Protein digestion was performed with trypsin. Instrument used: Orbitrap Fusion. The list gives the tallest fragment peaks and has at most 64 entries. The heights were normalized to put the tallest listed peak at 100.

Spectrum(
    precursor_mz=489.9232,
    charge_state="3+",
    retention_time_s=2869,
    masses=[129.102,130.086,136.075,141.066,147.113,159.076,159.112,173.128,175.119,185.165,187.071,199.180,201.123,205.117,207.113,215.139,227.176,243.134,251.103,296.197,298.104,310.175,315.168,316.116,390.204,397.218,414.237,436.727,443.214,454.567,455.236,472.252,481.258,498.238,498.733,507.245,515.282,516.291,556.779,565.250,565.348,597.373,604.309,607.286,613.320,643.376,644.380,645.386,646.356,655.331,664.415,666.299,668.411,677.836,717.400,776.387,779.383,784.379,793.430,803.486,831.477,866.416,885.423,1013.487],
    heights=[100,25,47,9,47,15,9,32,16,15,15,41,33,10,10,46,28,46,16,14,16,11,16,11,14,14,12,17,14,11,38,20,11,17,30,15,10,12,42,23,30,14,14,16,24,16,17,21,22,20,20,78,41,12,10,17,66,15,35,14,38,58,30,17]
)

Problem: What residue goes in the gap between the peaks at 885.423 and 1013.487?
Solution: The gap equals 128.064 and corresponds to glutamine (Q), which has a residue mass of 128.059.

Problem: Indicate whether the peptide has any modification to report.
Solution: No, none to report.

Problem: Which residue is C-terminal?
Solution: It is arginine (R).

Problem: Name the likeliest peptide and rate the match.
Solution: IEIVQTEGHAQSR
Probability correct: 0.99

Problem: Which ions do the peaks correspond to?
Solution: 175.12: y1; 390.20: y3; 655.33: y6; 784.38: y7; 885.42: y8; 443.21: y8^2; 1013.49: y9; 507.25: y9^2; 556.78: y10^2; 613.32: y11^2; 677.84: y12^2; 243.13: b2; 498.24: y9-H2O^2; 498.73: y9-NH3^2; 604.31: y11-H2O^2; 215.14: a2
Probably mixed in: LSITSDESK [z=2] - 147.11: y1; 201.12: b2; 565.25: y5; 666.30: y6; 779.38: y7; 866.42: y8